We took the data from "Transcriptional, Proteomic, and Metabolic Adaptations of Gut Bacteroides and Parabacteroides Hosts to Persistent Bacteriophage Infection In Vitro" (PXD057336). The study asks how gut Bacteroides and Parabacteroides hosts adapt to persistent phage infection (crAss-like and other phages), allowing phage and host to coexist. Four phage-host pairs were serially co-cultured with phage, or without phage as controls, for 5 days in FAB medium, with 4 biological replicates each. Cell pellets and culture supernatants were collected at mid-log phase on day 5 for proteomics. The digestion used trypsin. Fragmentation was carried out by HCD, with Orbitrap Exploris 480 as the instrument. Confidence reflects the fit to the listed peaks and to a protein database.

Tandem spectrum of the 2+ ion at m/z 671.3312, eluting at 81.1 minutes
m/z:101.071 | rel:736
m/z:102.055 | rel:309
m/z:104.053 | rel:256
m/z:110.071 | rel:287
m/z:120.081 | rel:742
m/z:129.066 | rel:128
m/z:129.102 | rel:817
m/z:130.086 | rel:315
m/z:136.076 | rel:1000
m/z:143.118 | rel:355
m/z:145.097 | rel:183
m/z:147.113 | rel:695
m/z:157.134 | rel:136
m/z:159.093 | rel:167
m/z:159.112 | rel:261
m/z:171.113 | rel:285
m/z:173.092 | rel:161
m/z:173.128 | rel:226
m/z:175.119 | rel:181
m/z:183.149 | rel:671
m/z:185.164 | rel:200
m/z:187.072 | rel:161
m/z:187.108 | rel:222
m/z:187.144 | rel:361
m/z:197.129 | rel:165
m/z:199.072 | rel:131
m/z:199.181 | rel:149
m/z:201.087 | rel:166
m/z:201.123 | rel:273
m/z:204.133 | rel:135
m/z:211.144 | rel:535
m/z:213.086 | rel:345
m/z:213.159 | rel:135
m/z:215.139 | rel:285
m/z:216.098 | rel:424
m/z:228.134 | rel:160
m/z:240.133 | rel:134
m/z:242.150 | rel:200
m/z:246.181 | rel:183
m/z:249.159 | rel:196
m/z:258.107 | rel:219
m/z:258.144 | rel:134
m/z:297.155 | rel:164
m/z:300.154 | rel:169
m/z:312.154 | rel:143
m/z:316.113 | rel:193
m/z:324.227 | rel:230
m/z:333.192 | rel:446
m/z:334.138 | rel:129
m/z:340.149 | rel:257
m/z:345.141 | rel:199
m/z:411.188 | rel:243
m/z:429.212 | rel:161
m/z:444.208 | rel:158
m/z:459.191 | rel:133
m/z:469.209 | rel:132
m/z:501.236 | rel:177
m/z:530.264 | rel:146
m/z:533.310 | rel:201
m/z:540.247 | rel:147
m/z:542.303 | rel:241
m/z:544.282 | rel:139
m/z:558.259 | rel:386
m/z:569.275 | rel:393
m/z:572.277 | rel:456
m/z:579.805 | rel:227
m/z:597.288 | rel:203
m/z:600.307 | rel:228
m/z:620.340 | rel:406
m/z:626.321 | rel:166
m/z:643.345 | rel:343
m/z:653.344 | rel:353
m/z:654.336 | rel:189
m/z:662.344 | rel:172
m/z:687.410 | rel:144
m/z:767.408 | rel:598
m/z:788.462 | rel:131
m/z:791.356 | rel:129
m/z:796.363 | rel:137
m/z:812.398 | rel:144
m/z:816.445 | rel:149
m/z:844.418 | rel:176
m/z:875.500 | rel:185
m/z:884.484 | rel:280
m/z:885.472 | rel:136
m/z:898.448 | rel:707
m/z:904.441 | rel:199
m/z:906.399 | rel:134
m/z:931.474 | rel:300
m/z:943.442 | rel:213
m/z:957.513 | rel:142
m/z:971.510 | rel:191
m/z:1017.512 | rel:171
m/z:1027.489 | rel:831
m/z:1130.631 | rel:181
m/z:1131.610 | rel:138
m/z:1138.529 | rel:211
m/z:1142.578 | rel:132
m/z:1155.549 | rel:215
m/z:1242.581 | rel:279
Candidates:
  VSQEMFSSIWK: secure
Modified residues: none
Formula: C61H92N14O18S
Calculated mass: 1340.6435 Da
Mass error: +3.3 ppm
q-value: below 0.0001
Order not fixed by the main ion series: S8-I9
Assignments: 147.11 y1, 333.19 y2, 533.31 y4, 620.34 y5, 767.41 y6, 898.45 y7, 1027.49 y8, 1155.55 y9, 1242.58 y10, 187.11 b2, 444.21 b4, 129.10 y1-H2O, 130.09 y1-NH3, 1138.53 y9-NH3, 569.28 y9-H2O++, 297.16 b3-H2O, 159.11 a2, 345.14 int. SQE, 101.07 Imm-Q, 102.06 Imm-E, 104.05 Imm-M, 120.08 Imm-F, 159.09 Imm-W